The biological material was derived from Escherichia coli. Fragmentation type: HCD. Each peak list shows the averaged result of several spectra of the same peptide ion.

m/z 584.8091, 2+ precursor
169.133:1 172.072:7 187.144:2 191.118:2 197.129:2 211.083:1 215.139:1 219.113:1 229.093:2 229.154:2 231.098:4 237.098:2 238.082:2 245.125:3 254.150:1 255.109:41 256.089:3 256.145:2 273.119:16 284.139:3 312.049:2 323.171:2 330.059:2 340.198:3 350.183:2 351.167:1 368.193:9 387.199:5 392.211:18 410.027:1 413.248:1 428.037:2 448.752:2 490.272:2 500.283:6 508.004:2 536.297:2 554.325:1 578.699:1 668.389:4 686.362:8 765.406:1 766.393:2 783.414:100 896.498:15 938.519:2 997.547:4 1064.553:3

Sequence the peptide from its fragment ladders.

Precursor neutral mass is 1167.604 Da (m/z 584.8091, charge state 2+).

From a start of water plus a proton (19.018), the y ions read from the C-terminal end:
y2 231.098: +212.080 = a mass that would fit D + P
y3 387.199: +156.101 = R
y4 500.283: +113.084 = L/I
y5 686.362: +186.079 = W
y6 783.414: +97.052 = P
y7 896.498: +113.084 = L/I
y8 997.547: +101.049 = T
The last y ion falls 171.06 short of MH+, which corresponds to a mass that would fit G + N

b ladder from the N-terminus, baseline proton = 1.007:
b2 172.072: +171.065 = a mass that would fit G + N
b3 273.119: +101.047 = T
b 938.519: +665.400 = residues not identified by this step
MH+ less water exceeds the last b ion by 212.08, corresponding to a mass that would fit D + P

Putting the steps together: [171.065]TLPWLR[212.080]. This is not a full sequence. Each L may be isoleucine.

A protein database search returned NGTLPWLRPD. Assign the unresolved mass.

171.065 Da is NG, whose residues add up to 171.064.
212.080 Da is PD, whose residues add up to 212.080.
Calculated mass 1167.604 Da; observed 1167.604 Da.

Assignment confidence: very high, 99%
Annotation: [(172.072, "b2"), (187.144, "int TL-CO"), (197.129, "int TL-H2O"), (215.139, "int TL"), (231.098, "y2"), (245.125, "a3"), (255.109, "b3-H2O"), (256.145, "int PW-CO"), (273.119, "b3"), (284.139, "int PW"), (368.193, "b4-H2O"), (387.199, "y3"), (392.211, "y6++"), (448.752, "y7++"), (490.272, "y8-H2O++"), (500.283, "y4"), (686.362, "y5"), (766.393, "y6-NH3"), (783.414, "y6"), (896.498, "y7"), (938.519, "b8"), (997.547, "y8")]